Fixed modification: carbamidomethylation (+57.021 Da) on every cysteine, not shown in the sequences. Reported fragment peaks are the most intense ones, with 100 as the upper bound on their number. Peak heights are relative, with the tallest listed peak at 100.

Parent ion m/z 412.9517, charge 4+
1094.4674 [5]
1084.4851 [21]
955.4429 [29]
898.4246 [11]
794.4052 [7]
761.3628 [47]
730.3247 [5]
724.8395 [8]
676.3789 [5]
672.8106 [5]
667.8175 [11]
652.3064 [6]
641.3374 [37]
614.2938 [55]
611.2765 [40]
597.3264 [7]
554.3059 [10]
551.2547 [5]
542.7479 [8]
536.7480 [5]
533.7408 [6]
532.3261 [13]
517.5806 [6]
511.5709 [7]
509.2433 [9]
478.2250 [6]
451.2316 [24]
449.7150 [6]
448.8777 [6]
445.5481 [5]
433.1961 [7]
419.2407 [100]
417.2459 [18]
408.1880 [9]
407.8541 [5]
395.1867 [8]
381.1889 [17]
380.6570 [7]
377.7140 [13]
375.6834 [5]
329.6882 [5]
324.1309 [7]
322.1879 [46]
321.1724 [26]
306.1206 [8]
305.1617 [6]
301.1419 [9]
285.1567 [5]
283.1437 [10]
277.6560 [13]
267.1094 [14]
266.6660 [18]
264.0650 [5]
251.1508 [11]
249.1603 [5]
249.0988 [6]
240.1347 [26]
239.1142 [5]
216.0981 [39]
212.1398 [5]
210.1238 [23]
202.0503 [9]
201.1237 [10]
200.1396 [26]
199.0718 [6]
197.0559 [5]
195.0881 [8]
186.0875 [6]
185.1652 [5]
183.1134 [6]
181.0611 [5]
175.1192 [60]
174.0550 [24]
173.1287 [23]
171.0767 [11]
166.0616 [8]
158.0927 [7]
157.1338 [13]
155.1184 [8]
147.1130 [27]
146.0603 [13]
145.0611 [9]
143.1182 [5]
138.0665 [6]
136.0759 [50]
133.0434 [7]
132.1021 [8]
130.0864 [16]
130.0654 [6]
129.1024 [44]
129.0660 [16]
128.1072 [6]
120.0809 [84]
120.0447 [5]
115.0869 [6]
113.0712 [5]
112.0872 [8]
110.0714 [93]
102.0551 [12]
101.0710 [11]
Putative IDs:
  VTNLHEGHFYEFR 99%
Modifications: none | Molecular formula: C76H105N21O21 | Calculated monoisotopic mass: 1647.7794 Da | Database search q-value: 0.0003 | From protein: Myomesin-3 (Myom3, A2ABU4) | Observed mass: 1647.778 Da
Labelled peaks: 175.12 (y1), 322.19 (y2), 451.23 (y3), 614.29 (y4), 761.36 (y5), 381.19 (y5^2+), 898.42 (y6), 449.72 (y6^2+), 955.44 (y7), 478.23 (y7^2+), 1084.49 (y8), 542.75 (y8^2+), 611.28 (y9^2+), 407.85 (y9^3+), 667.82 (y10^2+), 445.55 (y10^3+), 724.84 (y11^2+), 201.12 (b2), 158.09 (y1-NH3), 305.16 (y2-NH3), 533.74 (y8-H2O^2+), 183.11 (b2-H2O), 173.13 (a2), 195.09 (int. GH), 216.10 (int. TN), 239.11 (int. HE-CO), 249.10 (int. HE-H2O), 251.15 (int. LH), 267.11 (int. HE), 306.12 (int. HEG-H2O), 324.13 (int. HEG), 102.06 (E immonium), 110.07 (H immonium), 112.09 (R-NH3 immonium), 120.08 (F immonium), 136.08 (Y immonium)

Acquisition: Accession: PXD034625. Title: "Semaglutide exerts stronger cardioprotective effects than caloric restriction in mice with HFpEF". Organism(s): Mus musculus. The sample: material: blood plasma. The peptides result from digestion with trypsin. Precursors were fragmented using HCD.